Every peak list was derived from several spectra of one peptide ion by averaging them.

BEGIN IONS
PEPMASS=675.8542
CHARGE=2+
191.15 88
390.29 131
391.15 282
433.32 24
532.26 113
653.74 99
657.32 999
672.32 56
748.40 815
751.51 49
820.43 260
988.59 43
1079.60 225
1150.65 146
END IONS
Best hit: AEAFIASLSASQR
Posterior probability: 90%
Modified residues: none
Formula: C58H95N17O20
Calculated mass: 1349.6939 Da
Share of listed intensity explained: 53%
Backbone bonds with an ion: 5 of 12
Organism: Escherichia coli
Stretches of unproven order: A1-E2, F4-I5, S7-A10, S11-R13
Peak annotations: y(3) = 390.29; a(4) = 391.15; b(5) = 532.26; b(7)-18 = 672.32; y(7) = 748.40; y(10) = 1079.60; y(11) = 1150.65

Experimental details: Organism of origin: Escherichia coli. Frag. method: HCD. MS2 resolution: low (0.5 m/z tolerance).